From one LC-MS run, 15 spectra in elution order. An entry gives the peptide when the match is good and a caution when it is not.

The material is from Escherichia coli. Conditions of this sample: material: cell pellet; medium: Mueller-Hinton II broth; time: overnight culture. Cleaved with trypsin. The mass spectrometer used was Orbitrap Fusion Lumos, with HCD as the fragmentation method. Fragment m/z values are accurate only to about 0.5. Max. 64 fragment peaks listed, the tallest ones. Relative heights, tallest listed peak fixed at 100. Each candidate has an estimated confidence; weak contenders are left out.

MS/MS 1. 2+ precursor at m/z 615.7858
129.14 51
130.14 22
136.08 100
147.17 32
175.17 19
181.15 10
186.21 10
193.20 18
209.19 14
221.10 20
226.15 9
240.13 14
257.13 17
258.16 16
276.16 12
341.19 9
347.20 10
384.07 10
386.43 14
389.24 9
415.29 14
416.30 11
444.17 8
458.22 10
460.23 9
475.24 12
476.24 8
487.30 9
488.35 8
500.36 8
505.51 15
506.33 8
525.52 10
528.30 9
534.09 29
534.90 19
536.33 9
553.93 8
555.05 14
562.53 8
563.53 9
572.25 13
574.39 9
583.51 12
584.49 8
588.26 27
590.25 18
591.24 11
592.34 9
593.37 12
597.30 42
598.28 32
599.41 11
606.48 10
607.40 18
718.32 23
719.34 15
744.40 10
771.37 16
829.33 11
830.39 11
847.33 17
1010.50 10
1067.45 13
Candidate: YGYQKDQ(deam)AEK (prob. 50%); alternatively YGYQ(deam)KDQAEK (prob. 45%)
The fragments leave the site open.
Matched peaks (first sequence): 129.14 -> y1-18 | 147.17 -> y1 | 193.20 -> a2 | 221.10 -> b2 | 276.16 -> y2 | 347.20 -> y3 | 384.07 -> b3 | 458.22 -> y4-18 | 830.39 -> y7-17 | 847.33 -> y7 | 1010.50 -> y8 | 1067.45 -> y9

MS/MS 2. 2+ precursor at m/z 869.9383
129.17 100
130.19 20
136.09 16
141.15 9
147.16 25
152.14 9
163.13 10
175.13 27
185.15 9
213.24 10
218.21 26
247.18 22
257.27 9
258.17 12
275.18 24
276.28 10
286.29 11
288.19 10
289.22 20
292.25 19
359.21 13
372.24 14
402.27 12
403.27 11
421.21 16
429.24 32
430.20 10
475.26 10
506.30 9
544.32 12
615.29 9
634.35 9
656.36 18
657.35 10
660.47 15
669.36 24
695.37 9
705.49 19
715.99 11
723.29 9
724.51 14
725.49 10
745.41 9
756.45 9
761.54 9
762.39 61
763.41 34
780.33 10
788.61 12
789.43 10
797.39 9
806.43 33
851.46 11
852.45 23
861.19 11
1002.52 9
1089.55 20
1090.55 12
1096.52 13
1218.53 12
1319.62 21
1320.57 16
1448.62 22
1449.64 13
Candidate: APW(kyn)FHHQEGKDIAAK (prob. 85%); alternatively something unlisted (prob. 15%)
Modified residues: oxidation to kynurenine on W3; Elemental formula: C79H115N23O22; Stretches of unproven order: A1-W3, Q7-D11
Matched peaks: 129.17 -> y1-18 | 141.15 -> a2 | 147.16 -> y1 | 218.21 -> y2 | 289.22 -> y3 | 359.21 -> b3 | 402.27 -> y4 | 506.30 -> b4 | 615.29 -> a5 | 762.39 -> b6-18 | 763.41 -> b6-18 iso1 | 780.33 -> b6 | 861.19 -> prec-18^2 | 1096.52 -> y10 | 1319.62 -> b11-18

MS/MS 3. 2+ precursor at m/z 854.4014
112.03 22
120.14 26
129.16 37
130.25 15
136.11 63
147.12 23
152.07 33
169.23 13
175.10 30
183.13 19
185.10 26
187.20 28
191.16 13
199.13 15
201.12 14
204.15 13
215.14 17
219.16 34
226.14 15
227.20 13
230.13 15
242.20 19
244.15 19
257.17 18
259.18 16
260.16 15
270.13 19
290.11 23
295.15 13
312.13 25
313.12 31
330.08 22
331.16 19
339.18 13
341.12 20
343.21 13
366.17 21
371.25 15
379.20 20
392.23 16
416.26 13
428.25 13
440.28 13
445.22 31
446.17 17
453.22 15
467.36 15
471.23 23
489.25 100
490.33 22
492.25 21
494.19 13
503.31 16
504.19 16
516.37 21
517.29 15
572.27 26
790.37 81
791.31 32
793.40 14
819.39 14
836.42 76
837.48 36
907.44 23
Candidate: NN(deam)GASGADINNYAGQIK (prob. 75%); alternatively N(deam)NGASGADINNYAGQIK (prob. 5%); alternatively something unlisted (prob. 20%)
The fragments leave the site open.
Matched peaks (first sequence): 129.16 -> y1-18 | 136.11 -> imm(Y) | 147.12 -> y1 | 230.13 -> b2 | 242.20 -> y2-18 | 259.18 -> a3 | 270.13 -> b3-17 | 330.08 -> a4 | 341.12 -> b4-17 | 371.25 -> y3-17 | 428.25 -> b5-17 or y4-17 | 445.22 -> y4 or b5 | 516.37 -> y5 | 793.40 -> y7 | 907.44 -> y8

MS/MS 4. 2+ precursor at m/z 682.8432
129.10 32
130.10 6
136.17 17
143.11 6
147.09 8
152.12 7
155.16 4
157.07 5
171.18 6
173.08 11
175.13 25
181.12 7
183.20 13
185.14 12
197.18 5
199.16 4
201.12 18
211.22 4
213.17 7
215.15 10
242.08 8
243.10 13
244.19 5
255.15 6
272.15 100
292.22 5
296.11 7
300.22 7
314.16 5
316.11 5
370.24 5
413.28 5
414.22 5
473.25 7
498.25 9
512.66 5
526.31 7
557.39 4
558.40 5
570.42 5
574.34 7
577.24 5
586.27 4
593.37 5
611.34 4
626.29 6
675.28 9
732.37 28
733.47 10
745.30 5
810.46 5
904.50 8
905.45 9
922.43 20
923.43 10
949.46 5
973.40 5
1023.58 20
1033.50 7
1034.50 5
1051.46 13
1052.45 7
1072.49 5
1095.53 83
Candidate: EALEW(kyn)GTTGAGLR (prob. 90%)
Modified residues: oxidation to kynurenine on W5; Elemental formula: C58H93N17O21; Stretches of unproven order: E1-A2, A10-L12
Matched peaks: 157.07 -> y1-18 | 173.08 -> a2 | 175.13 -> y1 | 183.20 -> b2-18 | 201.12 -> b2 | 296.11 -> b3-18 | 314.16 -> b3 | 473.25 -> y5 | 526.31 -> y10^2 | 574.34 -> y6 | 675.28 -> y7 | 732.37 -> y8 | 733.47 -> y8 iso1 | 904.50 -> y9-18 | 905.45 -> y9-17 | 922.43 -> y9 | 923.43 -> y9 iso1 | 949.46 -> b9 | 1033.50 -> y10-18 | 1051.46 -> y10 | 1052.45 -> y10 iso1

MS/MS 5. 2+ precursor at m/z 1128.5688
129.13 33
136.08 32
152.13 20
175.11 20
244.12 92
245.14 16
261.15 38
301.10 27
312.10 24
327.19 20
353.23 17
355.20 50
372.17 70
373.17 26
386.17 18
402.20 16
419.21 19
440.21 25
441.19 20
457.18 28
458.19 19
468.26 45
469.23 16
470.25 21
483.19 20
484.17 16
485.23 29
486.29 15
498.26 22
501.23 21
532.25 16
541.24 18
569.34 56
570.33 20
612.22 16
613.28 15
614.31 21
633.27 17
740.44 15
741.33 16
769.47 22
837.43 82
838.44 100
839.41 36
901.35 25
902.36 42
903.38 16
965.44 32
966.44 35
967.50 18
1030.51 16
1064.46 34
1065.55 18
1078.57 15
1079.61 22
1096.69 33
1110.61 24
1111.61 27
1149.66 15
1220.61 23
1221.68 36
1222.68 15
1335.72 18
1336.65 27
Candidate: AGDQIQSGVDAAIKPGN(deam)TLPM(ox)R (prob. 95%)
Modified residues: deamidation on N17 and oxidation on M21; Elemental formula: C94H158N28O34S; Stretches of unproven order: A1-G2, S7-I13, P15-N17, P20-M21
Matched peaks: 129.13 -> b2 | 175.11 -> y1 | 244.12 -> b3 | 355.20 -> b4-17 | 372.17 -> b4 | 373.17 -> b4 iso1 | 402.20 -> y3-17 | 419.21 -> y3 | 457.18 -> a5 | 468.26 -> b5-17 | 469.23 -> b5-17 iso1 | 485.23 -> b5 | 532.25 -> y4 | 613.28 -> b6 | 633.27 -> y5 | 740.44 -> b8-17 | 838.44 -> b9-18 | 839.41 -> b9-18 iso1 | 902.36 -> y8 | 903.38 -> y8 iso1 | 1030.51 -> y9 | 1064.46 -> y20^2 | 1336.65 -> b14-18

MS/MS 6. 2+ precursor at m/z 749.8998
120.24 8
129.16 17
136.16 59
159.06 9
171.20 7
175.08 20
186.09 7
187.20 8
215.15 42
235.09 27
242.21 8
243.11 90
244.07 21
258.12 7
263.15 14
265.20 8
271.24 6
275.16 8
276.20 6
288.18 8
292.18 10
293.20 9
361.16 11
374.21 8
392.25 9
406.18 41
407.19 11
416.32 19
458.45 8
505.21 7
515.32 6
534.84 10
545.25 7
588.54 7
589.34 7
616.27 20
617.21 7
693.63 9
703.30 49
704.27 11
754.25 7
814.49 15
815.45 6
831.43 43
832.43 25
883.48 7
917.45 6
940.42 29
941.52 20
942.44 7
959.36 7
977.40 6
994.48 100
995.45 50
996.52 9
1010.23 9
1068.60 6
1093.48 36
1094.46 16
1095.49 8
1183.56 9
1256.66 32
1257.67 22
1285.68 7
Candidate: LTTDKGEW(kyn)LLYR (prob. 85%); alternatively something unlisted (prob. 15%)
Modified residues: oxidation to kynurenine on W8; Elemental formula: C68H107N17O21; Stretches of unproven order: W8-Y11
Matched peaks: 136.16 -> imm(Y) | 175.08 -> y1 | 187.20 -> a2 | 215.15 -> b2 | 288.18 -> a3 | 534.84 -> y8^2 | 616.27 -> b6 | 617.21 -> b6 iso1 | 693.63 -> y11^2 | 754.25 -> y5 | 883.48 -> y6 | 917.45 -> b8-18 | 940.42 -> y7 | 941.52 -> y7 iso1 | 1068.60 -> y8 | 1183.56 -> y9

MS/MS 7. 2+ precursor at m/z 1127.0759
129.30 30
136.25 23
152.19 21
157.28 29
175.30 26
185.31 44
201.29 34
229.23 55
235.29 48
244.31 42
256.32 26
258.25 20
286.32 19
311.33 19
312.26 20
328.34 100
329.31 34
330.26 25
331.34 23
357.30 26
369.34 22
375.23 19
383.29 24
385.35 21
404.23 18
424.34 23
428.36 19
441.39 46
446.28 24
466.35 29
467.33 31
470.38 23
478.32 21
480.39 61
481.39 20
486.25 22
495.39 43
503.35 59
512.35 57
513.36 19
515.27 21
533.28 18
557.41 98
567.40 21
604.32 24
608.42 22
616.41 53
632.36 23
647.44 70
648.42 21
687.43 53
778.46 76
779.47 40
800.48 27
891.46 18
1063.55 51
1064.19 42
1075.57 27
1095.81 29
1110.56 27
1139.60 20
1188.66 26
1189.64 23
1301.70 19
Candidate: AIAEQC(cam)DVIITM(ox)LPNSPHVK with an M+1 precursor (prob. 99%)
Modified residues: carbamidomethylation on C6 and oxidation on M12; Elemental formula: C97H162N26O31S2; Stretches of unproven order: A1-I2, Q5-I10, T11-M12, P14-N15, H18-K20
Matched peaks: 129.30 -> y1-18 | 157.28 -> a2 | 185.31 -> b2 | 256.32 -> b3 | 357.30 -> a4 | 383.29 -> y3 | 385.35 -> b4 | 480.39 -> y4 | 481.39 -> y4 iso1 | 495.39 -> b5-18 | 567.40 -> y5 | 778.46 -> y7 | 779.47 -> y7 iso1 | 891.46 -> y8 | 1139.60 -> y10

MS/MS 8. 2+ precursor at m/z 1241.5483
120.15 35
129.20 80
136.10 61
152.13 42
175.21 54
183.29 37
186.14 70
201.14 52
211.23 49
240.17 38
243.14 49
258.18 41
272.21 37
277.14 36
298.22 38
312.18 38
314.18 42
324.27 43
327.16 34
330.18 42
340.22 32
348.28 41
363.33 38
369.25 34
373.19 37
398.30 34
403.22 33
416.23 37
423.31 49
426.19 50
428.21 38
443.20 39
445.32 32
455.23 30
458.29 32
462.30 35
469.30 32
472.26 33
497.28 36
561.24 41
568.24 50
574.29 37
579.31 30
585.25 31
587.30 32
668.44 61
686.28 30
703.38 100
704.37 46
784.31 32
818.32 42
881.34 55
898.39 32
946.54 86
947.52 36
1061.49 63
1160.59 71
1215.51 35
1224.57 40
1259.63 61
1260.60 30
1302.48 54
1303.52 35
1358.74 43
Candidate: NASGTM(ox)APLSAYSSTEW(diox)TYGSPR (prob. 40%); alternatively something unlisted (prob. 60%)
Matched peaks: 136.10 -> imm(Y) | 175.21 -> y1 | 186.14 -> b2 | 272.21 -> y2 | 312.18 -> b4-18 | 330.18 -> b4 | 416.23 -> y4 | 561.24 -> b6-17 | 579.31 -> y5 | 898.39 -> y7 | 946.54 -> b10 | 947.52 -> b10 iso1 | 1215.51 -> y10 | 1302.48 -> y11 | 1303.52 -> y11 iso1

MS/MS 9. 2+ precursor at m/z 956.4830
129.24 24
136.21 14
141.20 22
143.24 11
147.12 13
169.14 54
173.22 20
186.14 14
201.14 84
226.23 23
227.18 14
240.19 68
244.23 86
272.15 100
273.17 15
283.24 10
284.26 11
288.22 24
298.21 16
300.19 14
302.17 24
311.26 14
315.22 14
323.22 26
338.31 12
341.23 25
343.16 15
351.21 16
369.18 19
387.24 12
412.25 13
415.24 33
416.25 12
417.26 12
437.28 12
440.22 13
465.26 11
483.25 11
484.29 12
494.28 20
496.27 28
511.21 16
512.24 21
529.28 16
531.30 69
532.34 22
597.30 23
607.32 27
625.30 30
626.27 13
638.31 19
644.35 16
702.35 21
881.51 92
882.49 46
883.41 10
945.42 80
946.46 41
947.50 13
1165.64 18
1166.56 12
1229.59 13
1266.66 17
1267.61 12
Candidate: AEAAPAATGGGIPGM(ox)LPW(kyn)PK (prob. 90%)
Modified residues: oxidation on M15 and oxidation to kynurenine on W18; Elemental formula: C85H134N22O26S; Stretches of unproven order: A1-E2, A7-T8, G9-I12, P13-M15, P17-W18
Matched peaks: 147.12 -> y1 | 173.22 -> a2 | 201.14 -> b2 | 226.23 -> y2-18 | 244.23 -> y2 | 272.15 -> b3 | 315.22 -> a4 | 343.16 -> b4 | 412.25 -> a5 | 417.26 -> y3-17 | 440.22 -> b5 | 483.25 -> a6 | 511.21 -> b6 | 531.30 -> y4 | 532.34 -> y4 iso1 | 644.35 -> y5 | 945.42 -> y8 | 946.46 -> y8 iso1 | 1229.59 -> y12

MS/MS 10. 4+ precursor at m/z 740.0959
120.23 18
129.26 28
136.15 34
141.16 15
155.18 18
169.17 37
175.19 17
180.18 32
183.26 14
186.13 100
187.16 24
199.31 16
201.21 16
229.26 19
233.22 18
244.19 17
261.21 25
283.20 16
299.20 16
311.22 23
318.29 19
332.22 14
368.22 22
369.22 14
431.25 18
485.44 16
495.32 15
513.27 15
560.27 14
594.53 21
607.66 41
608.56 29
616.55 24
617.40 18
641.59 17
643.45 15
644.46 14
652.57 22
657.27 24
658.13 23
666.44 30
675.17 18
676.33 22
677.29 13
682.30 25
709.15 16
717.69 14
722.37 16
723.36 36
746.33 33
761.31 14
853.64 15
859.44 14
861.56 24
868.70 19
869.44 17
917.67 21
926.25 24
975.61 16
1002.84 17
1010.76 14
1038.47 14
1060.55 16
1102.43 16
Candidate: ANLPGYLGN(deam)C(cam)HSSGTVILDQLGEEHM(ox)K (prob. 40%); alternatively ANLPGYLGNC(cam)HSSGTVILDQLGEEHM(ox)K with an M+1 precursor (prob. 10%); alternatively something unlisted (prob. 50%)
Matched peaks (first sequence): 136.15 -> imm(Y) | 169.17 -> b2-17 | 186.13 -> b2 | 299.20 -> b3 | 431.25 -> y3 | 560.27 -> y4 | 643.45 -> b12^2 | 746.33 -> y6 | 859.44 -> y7 | 1102.43 -> y9

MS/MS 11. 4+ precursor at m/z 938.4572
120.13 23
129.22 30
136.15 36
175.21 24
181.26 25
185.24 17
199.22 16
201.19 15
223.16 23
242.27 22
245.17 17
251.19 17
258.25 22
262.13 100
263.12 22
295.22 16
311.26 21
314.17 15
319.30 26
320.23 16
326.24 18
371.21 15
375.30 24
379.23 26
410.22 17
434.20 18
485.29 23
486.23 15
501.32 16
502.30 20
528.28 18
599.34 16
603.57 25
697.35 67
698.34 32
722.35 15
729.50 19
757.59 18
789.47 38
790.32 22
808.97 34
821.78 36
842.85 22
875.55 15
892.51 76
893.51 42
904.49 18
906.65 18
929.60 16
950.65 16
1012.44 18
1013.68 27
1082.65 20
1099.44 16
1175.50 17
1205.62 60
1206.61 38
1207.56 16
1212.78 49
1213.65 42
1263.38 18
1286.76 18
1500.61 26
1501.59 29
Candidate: SYQLTAEDFGLTPYHQEQLAGGTPEENRDILTR with an M+1 precursor (prob. 85%); alternatively something unlisted (prob. 15%)
Modified residues: none; Elemental formula: C163H249N45O57; Stretches of unproven order: S1-Y2, L4-L11, P13-Y14, H15-Q18, L19-A20, G22-D29, I30-T32
Matched peaks: 120.13 -> imm(F) | 136.15 -> imm(Y) | 175.21 -> y1 | 223.16 -> a2 | 251.19 -> b2 | 258.25 -> y2-18 | 371.21 -> y3-18 | 379.23 -> b3 | 485.29 -> y4-17 | 502.30 -> y4 | 599.34 -> y5-18 | 722.35 -> y19^3 | 729.50 -> y13^2 | 808.97 -> y21^3 | 821.78 -> y15^2 | 1082.65 -> y19^2 | 1175.50 -> b21^2 | 1212.78 -> y21^2 | 1263.38 -> y22^2

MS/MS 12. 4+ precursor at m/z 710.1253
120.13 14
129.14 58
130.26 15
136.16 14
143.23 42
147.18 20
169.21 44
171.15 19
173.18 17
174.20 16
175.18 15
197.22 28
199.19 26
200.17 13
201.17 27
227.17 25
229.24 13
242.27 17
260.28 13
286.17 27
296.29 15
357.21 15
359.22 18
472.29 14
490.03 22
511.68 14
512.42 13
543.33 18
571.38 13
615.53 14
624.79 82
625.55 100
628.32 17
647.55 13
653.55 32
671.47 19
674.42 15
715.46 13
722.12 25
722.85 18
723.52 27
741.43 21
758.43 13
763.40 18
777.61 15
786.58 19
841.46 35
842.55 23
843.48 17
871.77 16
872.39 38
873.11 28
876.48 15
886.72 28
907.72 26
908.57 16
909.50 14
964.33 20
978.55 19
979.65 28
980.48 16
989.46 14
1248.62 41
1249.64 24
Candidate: LKAEEGIW(kyn)M(ox)TDVPVPELGHNDLLIK (prob. 85%); alternatively something unlisted (prob. 15%)
Modified residues: oxidation to kynurenine on W8 and oxidation on M9; Elemental formula: C127H205N31O40S; Stretches of unproven order: L1-K2, A3-E5, W8-V12, P15-H19, N20-L23
Matched peaks: 129.14 -> y1-18 | 147.18 -> y1 | 242.27 -> b2 | 260.28 -> y2 | 286.17 -> b5^2 | 296.29 -> b3-17 | 543.33 -> a5 | 571.38 -> b5 | 624.79 -> y11^2 | 628.32 -> b6 | 674.42 -> y12^2 | 715.46 -> y6 | 722.85 -> y13^2 | 741.43 -> b7 | 786.58 -> b14-18^2 | 1248.62 -> y11 | 1249.64 -> y11 iso1

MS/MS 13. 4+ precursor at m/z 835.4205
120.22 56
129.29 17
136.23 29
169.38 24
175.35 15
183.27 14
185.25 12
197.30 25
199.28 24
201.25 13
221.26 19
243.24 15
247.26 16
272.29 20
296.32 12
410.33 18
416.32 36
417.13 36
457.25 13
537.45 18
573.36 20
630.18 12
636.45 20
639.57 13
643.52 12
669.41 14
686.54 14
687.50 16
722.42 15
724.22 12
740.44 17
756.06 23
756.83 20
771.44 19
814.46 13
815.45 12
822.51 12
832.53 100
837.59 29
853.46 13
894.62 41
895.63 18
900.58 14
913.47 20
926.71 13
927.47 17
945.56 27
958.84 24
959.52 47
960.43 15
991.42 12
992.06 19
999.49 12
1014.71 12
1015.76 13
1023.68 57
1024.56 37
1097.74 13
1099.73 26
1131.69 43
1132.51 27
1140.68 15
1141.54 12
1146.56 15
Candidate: VM(ox)VTSHLGRPTEGEYN(deam)EEFSLLPVVNYLK (prob. 30%); alternatively VM(ox)VTSHLGRPTEGEYNEEFSLLPVVNYLK with an M+1 precursor (prob. 5%); alternatively something unlisted (prob. 65%)
Matched peaks (first sequence): 120.22 -> imm(F) | 136.23 -> imm(Y) | 243.24 -> y2-17 | 247.26 -> b2 | 417.13 -> y7^2 | 537.45 -> y4 | 573.36 -> y10^2 | 636.45 -> y5 | 756.06 -> b14^2 | 814.46 -> y7-18 | 832.53 -> y7 | 837.59 -> b15^2 | 894.62 -> b16^2 | 945.56 -> y8 | 959.52 -> b17^2 | 1023.68 -> b18^2 | 1097.74 -> b19^2

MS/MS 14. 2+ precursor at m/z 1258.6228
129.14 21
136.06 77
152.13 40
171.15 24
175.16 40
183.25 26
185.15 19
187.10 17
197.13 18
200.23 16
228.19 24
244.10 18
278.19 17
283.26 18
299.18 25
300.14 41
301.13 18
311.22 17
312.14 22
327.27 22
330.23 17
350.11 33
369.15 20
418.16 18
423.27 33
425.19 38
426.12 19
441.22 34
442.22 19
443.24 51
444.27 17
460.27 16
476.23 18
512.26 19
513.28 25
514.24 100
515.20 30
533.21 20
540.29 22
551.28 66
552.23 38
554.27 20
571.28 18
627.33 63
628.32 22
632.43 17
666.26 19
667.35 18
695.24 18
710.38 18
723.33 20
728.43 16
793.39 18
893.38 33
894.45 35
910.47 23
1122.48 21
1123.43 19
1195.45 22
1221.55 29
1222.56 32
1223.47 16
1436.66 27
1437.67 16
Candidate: IGEYYNLNLTIVNDQ(deam)VDQTFR (prob. 35%); alternatively IGEYYNLNLTIVN(deam)DQVDQTFR (prob. 25%); alternatively IGEYYNLNLTIVNDQVDQ(deam)TFR (prob. 20%); alternatively IGEYYNLNLTIVNDQVDQTFR with an M+1 precursor (prob. 5%); alternatively something unlisted (prob. 15%)
Matched peaks (first sequence): 136.06 -> imm(Y) | 171.15 -> b2 | 175.16 -> y1 | 300.14 -> b3 | 423.27 -> y3 | 533.21 -> y4-18 | 551.28 -> y4 | 666.26 -> y5 | 723.33 -> b6-17 | 894.45 -> y7 | 1222.56 -> y10 | 1223.47 -> y10 iso1 | 1436.66 -> y12 | 1437.67 -> y12 iso1

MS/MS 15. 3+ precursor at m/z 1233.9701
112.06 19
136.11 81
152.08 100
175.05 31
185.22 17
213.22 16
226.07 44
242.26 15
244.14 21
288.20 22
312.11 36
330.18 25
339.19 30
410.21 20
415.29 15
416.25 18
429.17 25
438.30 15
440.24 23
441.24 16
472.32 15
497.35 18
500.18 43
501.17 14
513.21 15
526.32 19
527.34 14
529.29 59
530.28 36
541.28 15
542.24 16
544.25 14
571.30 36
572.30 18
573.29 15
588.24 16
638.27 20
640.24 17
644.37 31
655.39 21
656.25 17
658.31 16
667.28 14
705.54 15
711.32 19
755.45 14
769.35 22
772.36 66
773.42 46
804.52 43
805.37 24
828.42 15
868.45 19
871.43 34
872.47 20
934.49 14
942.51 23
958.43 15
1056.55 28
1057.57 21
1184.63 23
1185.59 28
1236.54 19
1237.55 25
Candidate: QYGPAASAVILPQLTSQN(deam)VTFDNVQNAVGADLQIR (prob. 20%); alternatively QYGPAASAVILPQLTSQNVTFDNVQN(deam)AVGADLQIR (prob. 15%); alternatively QYGPAASAVILPQ(deam)LTSQNVTFDNVQNAVGADLQIR (prob. 15%); alternatively QYGPAASAVILPQLTSQNVTFDN(deam)VQNAVGADLQIR (prob. 15%); alternatively something unlisted (prob. 35%)
The fragments leave the site open.
Matched peaks (first sequence): 136.11 -> imm(Y) | 175.05 -> y1 | 288.20 -> y2 | 416.25 -> y3 | 429.17 -> b4-17 | 500.18 -> b5-17 | 501.17 -> b5-17 iso1 | 529.29 -> y4 | 588.24 -> b6 | 644.37 -> y5 | 658.31 -> b7-17 | 705.54 -> b14^2 | 772.36 -> y7 | 828.42 -> b9-17 | 871.43 -> y8 | 872.47 -> y8 iso1 | 942.51 -> y9 | 958.43 -> b10 | 1056.55 -> y10 | 1057.57 -> y10 iso1 | 1184.63 -> y11